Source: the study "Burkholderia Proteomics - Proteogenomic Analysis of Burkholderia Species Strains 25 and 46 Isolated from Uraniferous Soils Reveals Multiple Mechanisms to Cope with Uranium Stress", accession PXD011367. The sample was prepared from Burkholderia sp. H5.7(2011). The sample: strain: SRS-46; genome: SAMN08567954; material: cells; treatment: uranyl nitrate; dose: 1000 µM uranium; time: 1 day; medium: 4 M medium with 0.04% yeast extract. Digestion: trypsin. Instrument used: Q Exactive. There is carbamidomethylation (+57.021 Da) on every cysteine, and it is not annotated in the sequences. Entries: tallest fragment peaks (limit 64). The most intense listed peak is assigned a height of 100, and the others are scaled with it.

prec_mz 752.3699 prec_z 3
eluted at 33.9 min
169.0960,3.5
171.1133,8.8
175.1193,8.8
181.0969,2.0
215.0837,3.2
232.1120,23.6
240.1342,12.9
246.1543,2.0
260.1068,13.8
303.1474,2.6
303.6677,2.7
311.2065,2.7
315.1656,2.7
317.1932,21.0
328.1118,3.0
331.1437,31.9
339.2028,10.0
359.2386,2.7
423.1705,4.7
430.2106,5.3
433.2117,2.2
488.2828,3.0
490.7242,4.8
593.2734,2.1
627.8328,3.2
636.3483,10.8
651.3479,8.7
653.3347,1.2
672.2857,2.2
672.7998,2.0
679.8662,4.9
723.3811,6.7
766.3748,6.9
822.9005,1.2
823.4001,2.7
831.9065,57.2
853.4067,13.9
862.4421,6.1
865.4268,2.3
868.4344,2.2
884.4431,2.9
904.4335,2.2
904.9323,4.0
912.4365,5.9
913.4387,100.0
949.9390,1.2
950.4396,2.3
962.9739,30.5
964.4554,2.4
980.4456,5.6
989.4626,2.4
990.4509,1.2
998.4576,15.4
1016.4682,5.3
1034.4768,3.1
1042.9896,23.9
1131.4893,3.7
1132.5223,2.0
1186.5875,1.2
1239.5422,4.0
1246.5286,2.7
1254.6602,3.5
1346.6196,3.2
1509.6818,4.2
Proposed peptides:
1. AVCVYCGSSPGVRPVYADAAR | 90%
Molecular formula: C96H151N29O30S2
Calculated monoisotopic mass: 2254.0623 Da
Error: +11.3 ppm
Matched intensity: 72%
Protein match: Cytokinin riboside 5'-monophosphate phosphoribohydrolase (WS90_34555, A0A103Z2R1)
Protein positions: 3-23
Measured neutral mass: 2254.088 Da
Order not fixed by the main ion series: A1-V2, C6-G7, P10-R13, P14-A17
Ions assigned: y17++ 913.4387, y16++ 831.9065, b3 331.1437, y18++ 962.9739, y19++ 1042.9896, internal VC-CO 232.1120, y3 317.1932, internal VC 260.1068, y12++ 636.3483, y1 175.1193, b2 171.1133, y14++ 723.3811, y8 862.4421, b17++ 912.4365, b4 430.2106, y13++ 679.8662, internal CVY 423.1705, y17-NH3++ 904.9323, y12-NH3 1254.6602, y12-NH3++ 627.8328, y19-NH3++ 1034.4768, y16-NH3++ 823.4001, a3 303.1474, y17-H2O++ 904.4335, b5 593.2734, y2 246.1543, y16-H2O++ 822.9005